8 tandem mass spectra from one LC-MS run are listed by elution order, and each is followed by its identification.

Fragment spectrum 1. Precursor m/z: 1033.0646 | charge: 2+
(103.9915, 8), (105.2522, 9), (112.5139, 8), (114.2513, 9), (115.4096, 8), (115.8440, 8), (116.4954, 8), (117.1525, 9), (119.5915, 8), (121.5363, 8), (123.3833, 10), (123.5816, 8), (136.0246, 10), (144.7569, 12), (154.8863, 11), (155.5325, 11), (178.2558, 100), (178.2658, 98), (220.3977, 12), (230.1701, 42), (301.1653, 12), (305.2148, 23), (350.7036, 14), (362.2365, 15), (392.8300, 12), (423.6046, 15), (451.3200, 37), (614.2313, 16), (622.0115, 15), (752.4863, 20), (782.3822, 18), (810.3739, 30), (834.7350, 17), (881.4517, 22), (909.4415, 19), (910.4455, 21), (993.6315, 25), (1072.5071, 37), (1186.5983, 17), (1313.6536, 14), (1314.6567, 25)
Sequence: (tmtpro)-GSGSGC(cam)VYLQTSLK(tmtpro)
Probability correct: 0.90
Alternative assignments: none
Matched intensity: 34%
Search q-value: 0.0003
Protein's organism: Mus musculus
Precursor neutral mass: 2064.115 Da
Fragment ions:
(103.9915, 8) ?, (105.2522, 9) ?, (112.5139, 8) ?, (114.2513, 9) ?, (115.4096, 8) ?, (115.8440, 8) ?, (116.4954, 8) ?, (117.1525, 9) ?, (119.5915, 8) ?, (121.5363, 8) ?, (123.3833, 10) ?, (123.5816, 8) ?, (136.0246, 10) ?, (144.7569, 12) ?, (154.8863, 11) ?, (155.5325, 11) ?, (178.2558, 100) ?, (178.2658, 98) ?, (220.3977, 12) ?, (230.1701, 42) ?, (301.1653, 12) ?, (305.2148, 23) tag ion, (350.7036, 14) ?, (362.2365, 15) b1, (392.8300, 12) ?, (423.6046, 15) ?, (451.3200, 37) y1, (614.2313, 16) ?, (622.0115, 15) ?, (752.4863, 20) y4, (782.3822, 18) a6, (810.3739, 30) b6, (834.7350, 17) ?, (881.4517, 22) a7, (909.4415, 19) b7, (910.4455, 21) b7 M+1, (993.6315, 25) y6, (1072.5071, 37) b8, (1186.5983, 17) ?, (1313.6536, 14) b10, (1314.6567, 25) ?

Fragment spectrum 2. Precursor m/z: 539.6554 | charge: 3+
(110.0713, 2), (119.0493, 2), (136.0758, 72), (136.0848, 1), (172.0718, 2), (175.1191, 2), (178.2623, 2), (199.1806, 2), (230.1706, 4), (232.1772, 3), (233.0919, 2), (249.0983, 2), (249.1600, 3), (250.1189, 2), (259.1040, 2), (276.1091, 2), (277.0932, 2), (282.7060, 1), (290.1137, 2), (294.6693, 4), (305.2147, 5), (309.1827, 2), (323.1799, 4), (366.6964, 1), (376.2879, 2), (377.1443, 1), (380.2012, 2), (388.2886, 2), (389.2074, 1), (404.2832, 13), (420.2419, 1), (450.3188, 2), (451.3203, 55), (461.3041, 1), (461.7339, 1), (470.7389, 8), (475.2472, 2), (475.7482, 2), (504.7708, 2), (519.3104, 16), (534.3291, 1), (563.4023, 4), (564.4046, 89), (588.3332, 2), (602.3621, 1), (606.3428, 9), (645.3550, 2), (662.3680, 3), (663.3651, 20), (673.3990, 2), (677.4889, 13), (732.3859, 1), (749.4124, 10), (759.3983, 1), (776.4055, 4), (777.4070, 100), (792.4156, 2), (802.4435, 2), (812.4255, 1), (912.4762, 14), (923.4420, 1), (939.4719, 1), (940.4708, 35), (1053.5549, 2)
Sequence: (tmtpro)-VDSGNYILK(tmtpro)
Probability correct: 0.99
Alternative assignments: none
Matched intensity: 83%
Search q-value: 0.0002
Protein's organism: Mus musculus
Precursor neutral mass: 1615.944 Da
Fragment ions:
(110.0713, 2) ?, (119.0493, 2) ?, (136.0758, 72) imm(Y), (136.0848, 1) ?, (172.0718, 2) internal GN, (175.1191, 2) ?, (178.2623, 2) ?, (199.1806, 2) ?, (230.1706, 4) ?, (232.1772, 3) ?, (233.0919, 2) ?, (249.0983, 2) ?, (249.1600, 3) ?, (250.1189, 2) ?, (259.1040, 2) internal SGN, (276.1091, 2) ?, (277.0932, 2) ?, (282.7060, 1) y2(2+), (290.1137, 2) ?, (294.6693, 4) ?, (305.2147, 5) tag ion, (309.1827, 2) ?, (323.1799, 4) ?, (366.6964, 1) ?, (376.2879, 2) a1, (377.1443, 1) ?, (380.2012, 2) ?, (388.2886, 2) ?, (389.2074, 1) ?, (404.2832, 13) b1, (420.2419, 1) ?, (450.3188, 2) ?, (451.3203, 55) y1, (461.3041, 1) ?, (461.7339, 1) ?, (470.7389, 8) ?, (475.2472, 2) ?, (475.7482, 2) ?, (504.7708, 2) ?, (519.3104, 16) b2, (534.3291, 1) ?, (563.4023, 4) ?, (564.4046, 89) y2, (588.3332, 2) b3-18, (602.3621, 1) ?, (606.3428, 9) b3, (645.3550, 2) b4-18, (662.3680, 3) ?, (663.3651, 20) b4, (673.3990, 2) ?, (677.4889, 13) y3, (732.3859, 1) ?, (749.4124, 10) a5, (759.3983, 1) b5-18, (776.4055, 4) ?, (777.4070, 100) b5, (792.4156, 2) ?, (802.4435, 2) ?, (812.4255, 1) ?, (912.4762, 14) a6, (923.4420, 1) b6-17, (939.4719, 1) ?, (940.4708, 35) b6, (1053.5549, 2) b7

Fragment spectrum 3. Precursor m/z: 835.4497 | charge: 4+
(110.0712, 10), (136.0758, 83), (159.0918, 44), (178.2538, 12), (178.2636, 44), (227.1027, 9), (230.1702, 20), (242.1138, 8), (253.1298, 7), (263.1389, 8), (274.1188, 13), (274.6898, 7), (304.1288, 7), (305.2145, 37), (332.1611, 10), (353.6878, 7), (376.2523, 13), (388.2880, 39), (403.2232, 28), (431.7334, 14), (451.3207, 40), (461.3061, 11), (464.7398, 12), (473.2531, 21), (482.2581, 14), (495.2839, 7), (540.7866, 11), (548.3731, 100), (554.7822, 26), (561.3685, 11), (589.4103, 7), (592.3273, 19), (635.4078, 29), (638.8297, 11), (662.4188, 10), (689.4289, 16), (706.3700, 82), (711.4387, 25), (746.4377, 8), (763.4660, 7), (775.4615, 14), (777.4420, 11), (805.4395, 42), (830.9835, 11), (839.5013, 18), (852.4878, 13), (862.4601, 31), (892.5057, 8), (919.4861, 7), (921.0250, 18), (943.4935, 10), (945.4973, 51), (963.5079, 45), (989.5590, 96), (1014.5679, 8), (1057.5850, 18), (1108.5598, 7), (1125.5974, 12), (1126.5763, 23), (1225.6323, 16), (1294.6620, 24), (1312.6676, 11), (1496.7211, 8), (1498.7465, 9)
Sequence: (tmtpro)-ASENVGTYVSWYQQK(tmtpro)PEQSPK(tmtpro)
Probability correct: 0.99
Alternative assignments: none
Matched intensity: 73%
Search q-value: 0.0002
Precursor neutral mass: 3337.770 Da
Fragment ions:
(110.0712, 10) ?, (136.0758, 83) imm(Y), (159.0918, 44) imm(W), (178.2538, 12) ?, (178.2636, 44) ?, (227.1027, 9) internal PE, (230.1702, 20) ?, (242.1138, 8) ?, (253.1298, 7) ?, (263.1389, 8) internal YV, (274.1188, 13) internal SW, (274.6898, 7) y2(2+), (304.1288, 7) ?, (305.2145, 37) tag ion, (332.1611, 10) ?, (353.6878, 7) ?, (376.2523, 13) b1, (388.2880, 39) ?, (403.2232, 28) ?, (431.7334, 14) ?, (451.3207, 40) y1, (461.3061, 11) ?, (464.7398, 12) ?, (473.2531, 21) ?, (482.2581, 14) ?, (495.2839, 7) y6(2+), (540.7866, 11) ?, (548.3731, 100) y2, (554.7822, 26) ?, (561.3685, 11) internal QK(tmtpro), (589.4103, 7) ?, (592.3273, 19) b3, (635.4078, 29) y3, (638.8297, 11) ?, (662.4188, 10) ?, (689.4289, 16) internal QQK(tmtpro), (706.3700, 82) b4, (711.4387, 25) y7(2+), (746.4377, 8) y4-17, (763.4660, 7) y4, (775.4615, 14) y8(2+), (777.4420, 11) a5, (805.4395, 42) b5, (830.9835, 11) y9-17(2+), (839.5013, 18) y9(2+), (852.4878, 13) internal YQQK(tmtpro), (862.4601, 31) b6, (892.5057, 8) y5, (919.4861, 7) ?, (921.0250, 18) y10(2+), (943.4935, 10) ?, (945.4973, 51) b7-18, (963.5079, 45) b7, (989.5590, 96) y6, (1014.5679, 8) ?, (1057.5850, 18) y12(2+), (1108.5598, 7) b8-18, (1125.5974, 12) ?, (1126.5763, 23) b8, (1225.6323, 16) b9, (1294.6620, 24) b10-18, (1312.6676, 11) b10, (1496.7211, 8) ?, (1498.7465, 9) b11

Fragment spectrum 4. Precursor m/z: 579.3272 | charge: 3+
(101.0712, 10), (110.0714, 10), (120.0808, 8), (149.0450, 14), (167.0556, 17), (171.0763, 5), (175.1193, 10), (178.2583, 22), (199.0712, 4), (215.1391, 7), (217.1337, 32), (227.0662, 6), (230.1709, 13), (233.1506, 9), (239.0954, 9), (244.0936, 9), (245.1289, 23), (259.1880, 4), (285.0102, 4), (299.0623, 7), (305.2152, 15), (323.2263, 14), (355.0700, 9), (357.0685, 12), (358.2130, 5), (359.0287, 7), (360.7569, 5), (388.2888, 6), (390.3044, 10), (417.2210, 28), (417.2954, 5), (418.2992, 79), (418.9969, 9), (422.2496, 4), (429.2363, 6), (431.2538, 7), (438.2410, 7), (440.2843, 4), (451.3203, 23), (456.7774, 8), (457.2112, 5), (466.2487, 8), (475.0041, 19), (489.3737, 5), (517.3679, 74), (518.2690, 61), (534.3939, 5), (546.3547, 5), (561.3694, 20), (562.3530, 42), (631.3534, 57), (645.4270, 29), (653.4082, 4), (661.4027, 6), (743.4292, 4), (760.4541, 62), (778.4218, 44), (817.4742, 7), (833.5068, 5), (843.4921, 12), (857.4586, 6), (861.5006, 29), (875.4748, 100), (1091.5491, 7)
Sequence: (tmtpro)-LVQDTPFLTGQGR
Probability correct: 0.99
Alternative assignments: none
Matched intensity: 67%
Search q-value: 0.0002
Protein's organism: Mus musculus
Precursor neutral mass: 1734.960 Da
Fragment ions:
(101.0712, 10) imm(Q), (110.0714, 10) ?, (120.0808, 8) imm(F), (149.0450, 14) ?, (167.0556, 17) ?, (171.0763, 5) ?, (175.1193, 10) y1, (178.2583, 22) ?, (199.0712, 4) ?, (215.1391, 7) internal LT, (217.1337, 32) internal PF-28, (227.0662, 6) ?, (230.1709, 13) ?, (233.1506, 9) ?, (239.0954, 9) ?, (244.0936, 9) internal QD, (245.1289, 23) internal PF, (259.1880, 4) ?, (285.0102, 4) ?, (299.0623, 7) ?, (305.2152, 15) tag ion, (323.2263, 14) ?, (355.0700, 9) ?, (357.0685, 12) ?, (358.2130, 5) internal PFL, (359.0287, 7) ?, (360.7569, 5) ?, (388.2888, 6) ?, (390.3044, 10) a1, (417.2210, 28) y4, (417.2954, 5) ?, (418.2992, 79) b1, (418.9969, 9) ?, (422.2496, 4) ?, (429.2363, 6) y8-18(2+), (431.2538, 7) ?, (438.2410, 7) y8(2+), (440.2843, 4) ?, (451.3203, 23) ?, (456.7774, 8) ?, (457.2112, 5) ?, (466.2487, 8) ?, (475.0041, 19) ?, (489.3737, 5) a2, (517.3679, 74) b2, (518.2690, 61) y5, (534.3939, 5) ?, (546.3547, 5) ?, (561.3694, 20) ?, (562.3530, 42) ?, (631.3534, 57) y6, (645.4270, 29) b3, (653.4082, 4) ?, (661.4027, 6) ?, (743.4292, 4) b4-17, (760.4541, 62) b4, (778.4218, 44) y7, (817.4742, 7) ?, (833.5068, 5) a5, (843.4921, 12) b5-18, (857.4586, 6) y8-18, (861.5006, 29) b5, (875.4748, 100) y8, (1091.5491, 7) y10

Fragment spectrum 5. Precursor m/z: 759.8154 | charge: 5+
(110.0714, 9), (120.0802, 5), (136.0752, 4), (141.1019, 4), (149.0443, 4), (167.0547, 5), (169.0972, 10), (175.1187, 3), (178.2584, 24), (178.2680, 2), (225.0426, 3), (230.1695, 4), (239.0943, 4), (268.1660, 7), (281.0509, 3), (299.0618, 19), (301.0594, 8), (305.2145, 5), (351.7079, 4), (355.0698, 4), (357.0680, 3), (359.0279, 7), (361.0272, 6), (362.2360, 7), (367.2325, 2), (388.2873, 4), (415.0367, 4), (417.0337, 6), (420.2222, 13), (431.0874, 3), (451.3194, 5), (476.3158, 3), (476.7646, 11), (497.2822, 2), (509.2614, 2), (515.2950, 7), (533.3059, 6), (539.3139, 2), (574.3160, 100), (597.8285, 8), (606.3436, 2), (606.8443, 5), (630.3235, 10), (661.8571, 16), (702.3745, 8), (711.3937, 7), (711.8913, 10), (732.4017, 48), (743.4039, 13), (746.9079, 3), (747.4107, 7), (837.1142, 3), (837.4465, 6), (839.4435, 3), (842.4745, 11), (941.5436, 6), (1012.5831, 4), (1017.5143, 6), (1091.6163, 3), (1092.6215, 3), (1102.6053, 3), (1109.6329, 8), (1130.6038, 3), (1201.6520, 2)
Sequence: (tmtpro)-AYYHLLEQVAPK(tmtpro)GDEEGIPAVVIDM(ox)SGLR
Probability correct: 0.90
Alternative assignments: none
Matched intensity: 34%
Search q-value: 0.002
Protein's organism: Mus musculus
Precursor neutral mass: 3794.041 Da
Fragment ions:
(110.0714, 9) imm(H), (120.0802, 5) ?, (136.0752, 4) imm(Y), (141.1019, 4) ?, (149.0443, 4) ?, (167.0547, 5) ?, (169.0972, 10) ?, (175.1187, 3) y1, (178.2584, 24) ?, (178.2680, 2) ?, (225.0426, 3) ?, (230.1695, 4) ?, (239.0943, 4) ?, (268.1660, 7) ?, (281.0509, 3) ?, (299.0618, 19) ?, (301.0594, 8) ?, (305.2145, 5) tag ion, (351.7079, 4) ?, (355.0698, 4) ?, (357.0680, 3) ?, (359.0279, 7) ?, (361.0272, 6) ?, (362.2360, 7) ?, (367.2325, 2) ?, (388.2873, 4) ?, (415.0367, 4) ?, (417.0337, 6) ?, (420.2222, 13) b4(2+), (431.0874, 3) ?, (451.3194, 5) ?, (476.3158, 3) ?, (476.7646, 11) b5(2+), (497.2822, 2) ?, (509.2614, 2) ?, (515.2950, 7) y5-64, (533.3059, 6) b6(2+), (539.3139, 2) b2, (574.3160, 100) ?, (597.8285, 8) b7(2+), (606.3436, 2) ?, (606.8443, 5) ?, (630.3235, 10) y6-64, (661.8571, 16) b8(2+), (702.3745, 8) b3, (711.3937, 7) b9(2+), (711.8913, 10) b9(2+) M+1, (732.4017, 48) ?, (743.4039, 13) y7-64, (746.9079, 3) b10(2+), (747.4107, 7) ?, (837.1142, 3) b17(3+), (837.4465, 6) b17(3+) M+1, (839.4435, 3) b4, (842.4745, 11) y8-64, (941.5436, 6) y9-64, (1012.5831, 4) y10-64, (1017.5143, 6) ?, (1091.6163, 3) ?, (1092.6215, 3) ?, (1102.6053, 3) ?, (1109.6329, 8) y11-64, (1130.6038, 3) ?, (1201.6520, 2) ?

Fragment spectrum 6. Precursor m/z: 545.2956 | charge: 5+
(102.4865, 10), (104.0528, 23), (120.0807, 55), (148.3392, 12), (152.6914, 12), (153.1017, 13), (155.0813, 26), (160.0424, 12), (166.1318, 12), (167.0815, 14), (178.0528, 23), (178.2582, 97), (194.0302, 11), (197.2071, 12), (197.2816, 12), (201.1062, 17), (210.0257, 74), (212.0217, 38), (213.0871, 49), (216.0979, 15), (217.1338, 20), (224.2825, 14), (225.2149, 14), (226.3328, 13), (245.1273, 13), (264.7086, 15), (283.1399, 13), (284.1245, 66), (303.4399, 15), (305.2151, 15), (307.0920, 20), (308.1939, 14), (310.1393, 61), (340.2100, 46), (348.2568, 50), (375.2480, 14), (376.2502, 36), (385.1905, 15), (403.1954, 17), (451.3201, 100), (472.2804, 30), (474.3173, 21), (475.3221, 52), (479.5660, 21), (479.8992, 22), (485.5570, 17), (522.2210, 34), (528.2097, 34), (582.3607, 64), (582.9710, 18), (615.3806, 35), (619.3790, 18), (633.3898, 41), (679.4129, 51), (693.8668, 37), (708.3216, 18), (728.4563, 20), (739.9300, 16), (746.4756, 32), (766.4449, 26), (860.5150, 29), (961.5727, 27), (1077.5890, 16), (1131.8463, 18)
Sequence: (tmtpro)-AVASLNTPFMPPDPDVSPMK(tmtpro)
Probability correct: 0.99
Alternative assignments: none
Matched intensity: 52%
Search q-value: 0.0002
Protein's organism: Mus musculus
Precursor neutral mass: 2721.442 Da
Fragment ions:
(102.4865, 10) ?, (104.0528, 23) imm(M), (120.0807, 55) imm(F), (148.3392, 12) ?, (152.6914, 12) ?, (153.1017, 13) ?, (155.0813, 26) ?, (160.0424, 12) ?, (166.1318, 12) ?, (167.0815, 14) ?, (178.0528, 23) ?, (178.2582, 97) ?, (194.0302, 11) ?, (197.2071, 12) ?, (197.2816, 12) ?, (201.1062, 17) ?, (210.0257, 74) ?, (212.0217, 38) ?, (213.0871, 49) internal PD, (216.0979, 15) internal NT, (217.1338, 20) internal PF-28, (224.2825, 14) ?, (225.2149, 14) ?, (226.3328, 13) ?, (245.1273, 13) internal PF, (264.7086, 15) ?, (283.1399, 13) ?, (284.1245, 66) ?, (303.4399, 15) ?, (305.2151, 15) tag ion, (307.0920, 20) ?, (308.1939, 14) ?, (310.1393, 61) internal PPD, (340.2100, 46) y3(2+), (348.2568, 50) a1, (375.2480, 14) ?, (376.2502, 36) b1, (385.1905, 15) ?, (403.1954, 17) ?, (451.3201, 100) y1, (472.2804, 30) ?, (474.3173, 21) ?, (475.3221, 52) b2, (479.5660, 21) ?, (479.8992, 22) ?, (485.5570, 17) ?, (522.2210, 34) internal PPDPD, (528.2097, 34) ?, (582.3607, 64) y2, (582.9710, 18) ?, (615.3806, 35) b4-18, (619.3790, 18) ?, (633.3898, 41) b4, (679.4129, 51) y3, (693.8668, 37) y10(2+), (708.3216, 18) ?, (728.4563, 20) b5-18, (739.9300, 16) ?, (746.4756, 32) b5, (766.4449, 26) y4, (860.5150, 29) b6, (961.5727, 27) b7, (1077.5890, 16) y7, (1131.8463, 18) ?

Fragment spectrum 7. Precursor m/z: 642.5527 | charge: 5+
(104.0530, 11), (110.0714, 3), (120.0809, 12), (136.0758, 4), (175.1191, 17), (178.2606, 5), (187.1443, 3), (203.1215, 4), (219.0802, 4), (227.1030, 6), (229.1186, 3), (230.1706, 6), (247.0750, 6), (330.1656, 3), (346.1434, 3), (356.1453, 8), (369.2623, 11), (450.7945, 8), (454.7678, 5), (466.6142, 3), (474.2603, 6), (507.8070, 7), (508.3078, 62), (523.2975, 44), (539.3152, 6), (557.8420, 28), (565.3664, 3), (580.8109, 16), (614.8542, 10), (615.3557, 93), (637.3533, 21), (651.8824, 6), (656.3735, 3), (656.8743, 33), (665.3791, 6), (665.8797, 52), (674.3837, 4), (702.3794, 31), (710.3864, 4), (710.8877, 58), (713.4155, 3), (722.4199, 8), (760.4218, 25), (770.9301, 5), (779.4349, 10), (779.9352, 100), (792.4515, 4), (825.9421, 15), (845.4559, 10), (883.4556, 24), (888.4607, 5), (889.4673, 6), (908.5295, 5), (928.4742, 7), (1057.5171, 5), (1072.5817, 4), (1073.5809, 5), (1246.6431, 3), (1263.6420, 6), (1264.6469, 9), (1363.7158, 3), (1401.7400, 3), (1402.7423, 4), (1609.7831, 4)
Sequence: (tmtpro)-K(tmtpro)YDVDTLDMVFLDHWK(tmtpro)DR
Probability correct: 0.99
Alternative assignments: none
Matched intensity: 82%
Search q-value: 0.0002
Protein's organism: Mus musculus
Precursor neutral mass: 3207.727 Da
Fragment ions:
(104.0530, 11) imm(M), (110.0714, 3) imm(H), (120.0809, 12) imm(F), (136.0758, 4) imm(Y), (175.1191, 17) y1, (178.2606, 5) ?, (187.1443, 3) ?, (203.1215, 4) ?, (219.0802, 4) internal DM-28, (227.1030, 6) ?, (229.1186, 3) internal LD, (230.1706, 6) ?, (247.0750, 6) internal DM, (330.1656, 3) internal DTL, (346.1434, 3) internal DMV, (356.1453, 8) ?, (369.2623, 11) b1(2+), (450.7945, 8) b2(2+), (454.7678, 5) y4(2+), (466.6142, 3) ?, (474.2603, 6) y8(3+), (507.8070, 7) ?, (508.3078, 62) b3(2+), (523.2975, 44) y5(2+), (539.3152, 6) ?, (557.8420, 28) b4(2+), (565.3664, 3) ?, (580.8109, 16) y6(2+), (614.8542, 10) ?, (615.3557, 93) b5(2+), (637.3533, 21) y7(2+), (651.8824, 6) ?, (656.3735, 3) ?, (656.8743, 33) b6-18(2+), (665.3791, 6) ?, (665.8797, 52) b6(2+), (674.3837, 4) ?, (702.3794, 31) y8-17(2+), (710.3864, 4) ?, (710.8877, 58) y8(2+), (713.4155, 3) b7-18(2+), (722.4199, 8) b7(2+), (760.4218, 25) y9(2+), (770.9301, 5) b8-18(2+), (779.4349, 10) ?, (779.9352, 100) b8(2+), (792.4515, 4) ?, (825.9421, 15) y10(2+), (845.4559, 10) b9(2+), (883.4556, 24) y11(2+), (888.4607, 5) ?, (889.4673, 6) ?, (908.5295, 5) y4, (928.4742, 7) ?, (1057.5171, 5) ?, (1072.5817, 4) ?, (1073.5809, 5) b13-18(2+), (1246.6431, 3) ?, (1263.6420, 6) ?, (1264.6469, 9) ?, (1363.7158, 3) ?, (1401.7400, 3) ?, (1402.7423, 4) ?, (1609.7831, 4) ?

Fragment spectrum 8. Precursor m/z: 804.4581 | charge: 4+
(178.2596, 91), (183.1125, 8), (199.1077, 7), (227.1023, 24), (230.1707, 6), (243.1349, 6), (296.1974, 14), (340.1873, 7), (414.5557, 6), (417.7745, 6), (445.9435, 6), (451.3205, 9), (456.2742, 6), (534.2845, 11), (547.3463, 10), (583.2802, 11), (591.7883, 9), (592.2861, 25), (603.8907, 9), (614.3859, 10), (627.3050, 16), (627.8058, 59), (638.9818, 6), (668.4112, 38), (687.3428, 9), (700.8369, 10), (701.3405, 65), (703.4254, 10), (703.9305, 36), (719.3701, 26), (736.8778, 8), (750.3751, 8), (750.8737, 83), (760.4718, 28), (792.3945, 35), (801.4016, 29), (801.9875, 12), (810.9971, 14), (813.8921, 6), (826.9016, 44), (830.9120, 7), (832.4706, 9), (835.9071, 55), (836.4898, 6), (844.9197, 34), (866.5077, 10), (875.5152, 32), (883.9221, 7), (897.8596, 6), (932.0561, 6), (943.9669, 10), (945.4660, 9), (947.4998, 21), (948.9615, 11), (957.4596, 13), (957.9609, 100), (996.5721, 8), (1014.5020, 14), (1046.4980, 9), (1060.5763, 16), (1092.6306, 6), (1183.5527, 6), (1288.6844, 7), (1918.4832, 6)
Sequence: (tmtpro)-K(tmtpro)IENLEALTELEVLDISFNM(ox)LR
Probability correct: 0.90
Alternative assignments: none
Matched intensity: 21%
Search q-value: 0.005
Protein's organism: Mus musculus
Precursor neutral mass: 3213.803 Da
Fragment ions:
(178.2596, 91) ?, (183.1125, 8) ?, (199.1077, 7) ?, (227.1023, 24) ?, (230.1707, 6) ?, (243.1349, 6) ?, (296.1974, 14) ?, (340.1873, 7) ?, (414.5557, 6) ?, (417.7745, 6) ?, (445.9435, 6) ?, (451.3205, 9) ?, (456.2742, 6) ?, (534.2845, 11) ?, (547.3463, 10) b4(2+), (583.2802, 11) ?, (591.7883, 9) ?, (592.2861, 25) ?, (603.8907, 9) b5(2+), (614.3859, 10) ?, (627.3050, 16) ?, (627.8058, 59) ?, (638.9818, 6) ?, (668.4112, 38) b6(2+), (687.3428, 9) ?, (700.8369, 10) ?, (701.3405, 65) ?, (703.4254, 10) ?, (703.9305, 36) b7(2+), (719.3701, 26) ?, (736.8778, 8) ?, (750.3751, 8) ?, (750.8737, 83) ?, (760.4718, 28) b8(2+), (792.3945, 35) ?, (801.4016, 29) ?, (801.9875, 12) b9-18(2+), (810.9971, 14) b9(2+), (813.8921, 6) ?, (826.9016, 44) ?, (830.9120, 7) ?, (832.4706, 9) y7-64, (835.9071, 55) ?, (836.4898, 6) ?, (844.9197, 34) ?, (866.5077, 10) b10-18(2+), (875.5152, 32) b10(2+), (883.9221, 7) ?, (897.8596, 6) ?, (932.0561, 6) b11(2+), (943.9669, 10) ?, (945.4660, 9) ?, (947.4998, 21) y8-64, (948.9615, 11) ?, (957.4596, 13) ?, (957.9609, 100) ?, (996.5721, 8) b12(2+), (1014.5020, 14) ?, (1046.4980, 9) ?, (1060.5763, 16) y9-64, (1092.6306, 6) ?, (1183.5527, 6) ?, (1288.6844, 7) y11-64, (1918.4832, 6) ?

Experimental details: Sample: Mus musculus. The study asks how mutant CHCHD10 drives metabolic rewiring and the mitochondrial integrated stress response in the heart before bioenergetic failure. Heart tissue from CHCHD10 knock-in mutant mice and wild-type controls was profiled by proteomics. Conditions of this sample: material: heart. The digesting enzyme was trypsin. Data were collected with HCD fragmentation on Orbitrap Fusion Lumos.